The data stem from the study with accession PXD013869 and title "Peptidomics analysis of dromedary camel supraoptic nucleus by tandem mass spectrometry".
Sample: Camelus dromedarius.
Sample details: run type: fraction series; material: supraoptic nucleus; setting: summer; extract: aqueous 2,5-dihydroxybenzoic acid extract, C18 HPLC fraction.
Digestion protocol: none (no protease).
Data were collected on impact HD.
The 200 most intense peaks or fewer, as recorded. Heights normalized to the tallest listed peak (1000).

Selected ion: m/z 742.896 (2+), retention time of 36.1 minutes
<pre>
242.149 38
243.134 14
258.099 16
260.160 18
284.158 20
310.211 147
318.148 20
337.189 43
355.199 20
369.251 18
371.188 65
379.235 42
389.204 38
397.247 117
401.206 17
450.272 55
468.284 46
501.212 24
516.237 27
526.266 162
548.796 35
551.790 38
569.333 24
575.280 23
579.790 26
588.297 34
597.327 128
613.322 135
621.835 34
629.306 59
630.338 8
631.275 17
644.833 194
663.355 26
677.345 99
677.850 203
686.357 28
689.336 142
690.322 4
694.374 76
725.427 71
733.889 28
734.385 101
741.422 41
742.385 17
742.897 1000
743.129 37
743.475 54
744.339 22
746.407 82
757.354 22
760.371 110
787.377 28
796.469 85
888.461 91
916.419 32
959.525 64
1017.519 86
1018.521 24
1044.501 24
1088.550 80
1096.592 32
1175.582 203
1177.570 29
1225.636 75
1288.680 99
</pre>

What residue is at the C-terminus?
Residue: leucine or isoleucine (L/I).

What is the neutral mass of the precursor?
Applying (m/z − 1.00728) × 2 yields 1483.777 Da.

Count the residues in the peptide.
13 residues.

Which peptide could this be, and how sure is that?
PVISAEKAYHEQL, firm

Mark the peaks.
- 242.15: y2-H2O
- 243.13: y2-NH3
- 260.16: y2
- 310.21: b3
- 369.25: a4
- 371.19: y3-H2O
- 379.24: b4-H2O
- 389.20: y3
- 397.25: b4
- 401.21: internal ISAE
- 450.27: b5-H2O
- 468.28: b5
- 501.21: internal AYHE
- 526.27: y4
- 548.80: b10++
- 569.33: a6
- 579.79: y10-NH3++
- 588.30: y10++
- 597.33: b6
- 613.32: b11++
- 644.83: y11++
- 677.35: b12++
- 689.34: y5
- 694.37: y12++
- 725.43: b7
- 733.89: precursor-H2O++
- 734.39: precursor-NH3++
- 742.90: precursor++
- 760.37: y6
- 796.47: b8
- 888.46: y7
- 959.53: b9
- 1017.52: y8
- 1018.52: y8 13C
- 1088.55: y9
- 1096.59: b10
- 1175.58: y10
- 1225.64: b11
- 1288.68: y11